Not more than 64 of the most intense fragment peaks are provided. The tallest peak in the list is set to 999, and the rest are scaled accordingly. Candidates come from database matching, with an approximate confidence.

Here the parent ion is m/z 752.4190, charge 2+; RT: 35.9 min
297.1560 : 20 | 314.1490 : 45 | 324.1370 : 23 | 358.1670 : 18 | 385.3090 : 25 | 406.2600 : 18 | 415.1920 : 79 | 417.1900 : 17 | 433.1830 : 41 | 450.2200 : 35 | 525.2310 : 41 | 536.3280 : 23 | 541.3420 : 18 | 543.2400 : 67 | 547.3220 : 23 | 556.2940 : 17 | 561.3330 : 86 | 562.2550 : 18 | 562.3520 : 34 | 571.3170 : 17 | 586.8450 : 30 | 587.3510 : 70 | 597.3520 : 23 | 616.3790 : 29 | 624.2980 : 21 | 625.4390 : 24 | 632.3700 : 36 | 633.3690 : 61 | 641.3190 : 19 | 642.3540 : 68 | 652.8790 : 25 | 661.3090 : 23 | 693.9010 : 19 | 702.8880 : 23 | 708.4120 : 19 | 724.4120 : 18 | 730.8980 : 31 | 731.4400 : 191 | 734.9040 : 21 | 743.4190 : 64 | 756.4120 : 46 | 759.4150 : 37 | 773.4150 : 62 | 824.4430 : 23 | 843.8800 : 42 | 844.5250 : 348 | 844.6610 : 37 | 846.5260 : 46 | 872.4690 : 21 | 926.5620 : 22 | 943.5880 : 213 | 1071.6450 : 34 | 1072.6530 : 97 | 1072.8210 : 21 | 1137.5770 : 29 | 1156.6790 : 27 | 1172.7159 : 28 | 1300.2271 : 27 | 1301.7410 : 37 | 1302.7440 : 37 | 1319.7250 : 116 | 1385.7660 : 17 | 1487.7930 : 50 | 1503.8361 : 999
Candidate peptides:
1) TTETQVLVASAQKK	very strong
Modified residues: none; Calculated mass: 1502.8304 Da; Explained intensity: 57%; Bonds covered: 8 of 13
Peak assignments:
536.3280  y10²⁺
543.2400  b5-H2O
561.3330  y5
586.8450  y11²⁺
632.3700  y6
731.4400  y7
743.4190  prec-H2O²⁺
844.5250  y8
872.4690  b8
926.5620  y9-NH3
943.5880  y9
1071.6450  y10
1301.7410  y12
1302.7440  y12 M+1
1385.7660  y13-NH3
1503.8361  prec

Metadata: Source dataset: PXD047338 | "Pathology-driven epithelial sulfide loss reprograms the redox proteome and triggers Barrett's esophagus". The sample under study is from Homo sapiens. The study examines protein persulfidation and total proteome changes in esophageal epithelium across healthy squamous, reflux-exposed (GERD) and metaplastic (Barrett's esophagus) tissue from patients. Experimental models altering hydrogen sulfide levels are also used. Sample details: material: esophageal biopsy. Proteins were digested with trypsin. The spectra were recorded on timsTOF Pro 2.